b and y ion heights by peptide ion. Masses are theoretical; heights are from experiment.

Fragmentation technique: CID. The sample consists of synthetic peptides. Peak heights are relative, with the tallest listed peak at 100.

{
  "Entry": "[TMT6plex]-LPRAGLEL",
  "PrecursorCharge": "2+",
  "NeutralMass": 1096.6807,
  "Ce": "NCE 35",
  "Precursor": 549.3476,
  "ions": [[261.145,1,"y2"],[334.226,2,"b4 2+"],[343.254,32,"b1"],[362.737,3,"b5 2+"],[419.279,12,"b6 2+"],[440.307,1,"b2"],[483.800,100,"b7 2+"],[502.287,1,"y5"],[596.408,4,"b3"],[755.441,87,"y7"],[837.551,4,"b6"],[966.593,2,"b7"]]
}

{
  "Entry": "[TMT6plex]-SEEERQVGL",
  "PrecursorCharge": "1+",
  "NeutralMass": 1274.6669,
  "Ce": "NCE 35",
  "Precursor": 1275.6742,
  "ions": [[446.245,15,"b2"],[572.352,67,"y5"],[575.287,25,"b3"],[701.394,100,"y6"],[704.330,24,"b4"],[830.437,66,"y7"],[860.431,62,"b5"],[959.479,9,"y8"],[988.490,26,"b6"],[1087.558,21,"b7"],[1144.580,36,"b8"]]
}

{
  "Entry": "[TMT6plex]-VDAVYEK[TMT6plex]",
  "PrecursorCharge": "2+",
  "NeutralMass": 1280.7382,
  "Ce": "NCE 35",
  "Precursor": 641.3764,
  "ions": [[329.239,19,"b1"],[376.276,39,"y1"],[444.266,100,"b2"],[505.318,21,"y2"],[515.303,35,"b3"],[614.371,41,"b4"],[668.382,59,"y3"],[767.450,28,"y4"],[777.434,21,"b5"],[838.487,93,"y5"],[906.477,29,"b6"],[953.514,49,"y6"]]
}

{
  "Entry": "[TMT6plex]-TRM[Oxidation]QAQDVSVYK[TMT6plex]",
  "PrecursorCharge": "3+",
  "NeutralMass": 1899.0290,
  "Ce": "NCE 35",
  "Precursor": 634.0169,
  "ions": [[376.276,18,"y1"],[538.771,55,"b7 2+"],[539.339,100,"y2"],[588.306,27,"b8 2+"],[638.407,9,"y3"],[681.356,18,"b10 2+"],[725.440,36,"y4"],[824.508,45,"y5"]]
}

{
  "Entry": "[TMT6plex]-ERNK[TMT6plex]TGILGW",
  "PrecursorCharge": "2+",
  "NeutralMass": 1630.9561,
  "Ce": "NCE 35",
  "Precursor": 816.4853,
  "ions": [[262.119,1,"y2"],[359.213,6,"b1"],[375.203,1,"y3"],[502.311,4,"y7 2+"],[515.314,8,"b2"],[544.335,10,"b5 2+"],[559.332,5,"y8 2+"],[572.846,27,"b6 2+"],[629.357,100,"b3"],[637.383,42,"y9 2+"],[646.356,3,"y6"],[685.930,93,"b8 2+"],[714.440,97,"b9 2+"],[986.615,3,"b4"],[1003.614,8,"y7"],[1087.662,2,"b5"],[1117.657,11,"y8"],[1144.684,4,"b6"],[1257.768,8,"b7"],[1273.758,8,"y9"],[1370.852,2,"b8"],[1427.873,1,"b9"]]
}

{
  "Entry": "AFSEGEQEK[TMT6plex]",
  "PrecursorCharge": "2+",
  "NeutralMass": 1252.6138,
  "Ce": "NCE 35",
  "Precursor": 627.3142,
  "ions": [[219.113,7,"b2"],[306.145,4,"b3"],[376.276,100,"y1"],[381.713,4,"y4 2+"],[410.224,6,"y5 2+"],[435.187,11,"b4"],[474.745,13,"y6 2+"],[492.209,11,"b5"],[505.318,79,"y2"],[518.261,99,"y7 2+"],[591.796,10,"y8 2+"],[621.251,8,"b6"],[633.377,28,"y3"],[749.310,24,"b7"],[762.419,21,"y4"],[819.441,62,"y5"],[878.353,39,"b8"],[948.484,10,"y6"],[1035.516,9,"y7"]]
}

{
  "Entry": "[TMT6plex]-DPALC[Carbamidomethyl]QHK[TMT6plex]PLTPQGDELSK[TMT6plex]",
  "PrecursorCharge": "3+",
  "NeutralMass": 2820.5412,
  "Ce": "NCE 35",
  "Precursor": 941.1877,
  "ions": [[345.197,27,"b1"],[376.276,7,"y1"],[442.250,1,"b2"],[463.308,7,"y2"],[513.287,5,"b3"],[526.263,1,"b7 2+"],[551.801,9,"y8 2+"],[576.392,9,"y3"],[602.325,2,"y9 2+"],[626.371,8,"b4"],[704.892,76,"b8 2+"],[705.434,81,"y4"],[707.393,11,"y11 2+"],[753.419,3,"b9 2+"],[786.402,5,"b5"],[809.961,12,"b10 2+"],[820.461,12,"y5"],[860.484,26,"b11 2+"],[877.483,20,"y6"],[886.022,31,"y12 2+"],[909.011,32,"b12 2+"],[914.460,20,"b6"],[954.551,4,"y13 2+"],[973.040,9,"b13 2+"],[1001.551,4,"b14 2+"],[1005.541,2,"y7"],[1018.581,3,"y14 2+"],[1051.519,13,"b7"],[1059.064,33,"b15 2+"],[1098.596,8,"y15 2+"],[1102.594,61,"y8"],[1123.586,3,"b16 2+"],[1155.138,4,"y16 2+"],[1180.128,7,"b17 2+"],[1190.657,2,"y17 2+"],[1203.642,14,"y9"],[1223.644,3,"b18 2+"],[1239.183,100,"y18 2+"],[1316.726,3,"y10"],[1408.777,13,"b8"],[1413.779,67,"y11"],[1618.914,1,"b10"],[1771.037,2,"y12"]]
}

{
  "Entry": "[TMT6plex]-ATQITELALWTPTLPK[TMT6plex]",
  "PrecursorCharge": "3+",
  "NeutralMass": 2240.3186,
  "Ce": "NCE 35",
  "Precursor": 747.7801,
  "ions": [[376.276,5,"y1"],[392.760,7,"y5 2+"],[443.284,2,"y6 2+"],[473.328,54,"y2"],[536.324,2,"y7 2+"],[586.413,19,"y3"],[643.398,2,"b4"],[687.460,8,"y4"],[784.513,100,"y5"],[873.488,3,"b6"],[885.561,31,"y6"],[986.572,2,"b7"],[1057.609,7,"b8"],[1071.640,7,"y7"],[1170.693,12,"b9"],[1356.772,3,"b10"],[1457.820,5,"b11"]]
}

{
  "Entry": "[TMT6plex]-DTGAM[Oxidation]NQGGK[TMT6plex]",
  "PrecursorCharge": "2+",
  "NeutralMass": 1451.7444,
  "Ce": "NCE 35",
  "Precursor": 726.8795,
  "ions": [[345.197,100,"b1"],[376.276,23,"y1"],[433.297,31,"y2"],[446.245,35,"b2"],[490.319,81,"y3"],[503.266,15,"b3"],[504.261,8,"y8 2+"],[574.303,35,"b4"],[618.377,35,"y4"],[721.339,27,"b5"],[732.420,19,"y5"],[835.382,19,"b6"],[879.456,15,"y6"],[950.493,12,"y7"],[963.440,31,"b7"],[1007.514,31,"y8"],[1020.462,12,"b8"],[1108.562,58,"y9"]]
}

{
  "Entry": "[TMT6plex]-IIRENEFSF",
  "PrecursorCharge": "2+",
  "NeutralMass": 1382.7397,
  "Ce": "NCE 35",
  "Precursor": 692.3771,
  "ions": [[253.118,6,"y2"],[343.254,8,"b1"],[371.245,6,"b4 2+"],[400.187,3,"y3"],[428.266,10,"b5 2+"],[456.338,11,"b2"],[464.712,10,"y7 2+"],[492.787,47,"b6 2+"],[521.254,1,"y8 2+"],[529.229,2,"y4"],[566.322,37,"b7 2+"],[609.838,100,"b8 2+"],[612.439,5,"b3"],[643.272,4,"y5"],[741.482,2,"b4"],[855.525,3,"b5"],[928.416,5,"y7"],[984.568,10,"b6"],[1041.500,15,"y8"],[1131.636,10,"b7"],[1218.668,2,"b8"]]
}

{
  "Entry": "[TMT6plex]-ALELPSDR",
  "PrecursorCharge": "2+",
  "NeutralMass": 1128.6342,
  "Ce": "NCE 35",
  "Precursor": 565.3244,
  "ions": [[175.119,25,"y1"],[290.146,2,"y2"],[301.207,20,"b1"],[414.291,23,"b2"],[415.224,6,"y7 2+"],[474.231,17,"y4"],[543.334,100,"b3"],[587.315,63,"y5"],[656.418,69,"b4"],[716.357,13,"y6"],[753.471,2,"b5"],[829.441,18,"y7"],[840.503,7,"b6"],[955.530,70,"b7"]]
}

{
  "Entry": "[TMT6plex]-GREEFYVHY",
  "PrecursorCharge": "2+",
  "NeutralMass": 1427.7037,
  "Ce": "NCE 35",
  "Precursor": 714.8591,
  "ions": [[319.140,13,"y2"],[418.208,2,"y3"],[443.293,1,"b2"],[506.258,6,"b6 2+"],[555.793,15,"b7 2+"],[572.335,3,"b3"],[581.272,2,"y4"],[624.322,100,"b8 2+"],[701.378,4,"b4"],[728.340,2,"y5"],[848.446,3,"b5"],[857.383,2,"y6"],[1011.510,10,"b6"],[1110.578,40,"b7"]]
}